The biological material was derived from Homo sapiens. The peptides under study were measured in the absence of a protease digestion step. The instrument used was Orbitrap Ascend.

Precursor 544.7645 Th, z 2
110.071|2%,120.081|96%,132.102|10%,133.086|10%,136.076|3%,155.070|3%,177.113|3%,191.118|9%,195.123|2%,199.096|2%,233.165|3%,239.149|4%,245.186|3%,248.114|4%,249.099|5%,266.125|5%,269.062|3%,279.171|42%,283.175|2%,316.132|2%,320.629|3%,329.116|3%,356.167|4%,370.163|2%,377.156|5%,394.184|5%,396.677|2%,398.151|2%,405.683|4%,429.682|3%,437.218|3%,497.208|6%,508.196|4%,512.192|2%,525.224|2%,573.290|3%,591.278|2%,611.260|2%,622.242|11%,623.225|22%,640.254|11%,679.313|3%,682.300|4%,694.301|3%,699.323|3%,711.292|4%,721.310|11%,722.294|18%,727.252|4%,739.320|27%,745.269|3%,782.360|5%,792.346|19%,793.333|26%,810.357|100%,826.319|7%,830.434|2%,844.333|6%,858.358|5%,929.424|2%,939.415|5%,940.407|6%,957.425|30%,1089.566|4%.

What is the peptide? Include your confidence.
QHQMDVAFL
Certainty: secure, 99%
Competing matches: none

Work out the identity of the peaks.
810.357 → b7
120.081 → imm F
279.171 → y2
957.425 → b8
739.320 → b6
793.333 → b7-NH3
623.225 → b5-NH3
792.346 → b7-H2O
722.294 → b6-NH3
640.254 → b5
622.242 → b5-H2O
721.310 → b6-H2O
132.102 → y1
940.407 → b8-NH3
394.184 → b3
377.156 → b3-NH3
249.099 → b2-NH3
939.415 → b8-H2O
266.125 → b2
782.360 → a7
248.114 → b2-H2O
405.683 → b7²⁺
508.196 → b4-NH3
320.629 → b5²⁺
110.071 → imm H
512.192 → internal-HQMD
370.163 → b6²⁺
396.677 → b7-H2O²⁺
929.424 → a8
525.224 → b4

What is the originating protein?
Pyridoxal-dependent decarboxylase domain-containing protein 1 (PDXDC1, Q6P996), residues 213 to 221 (shared; other genes: 1).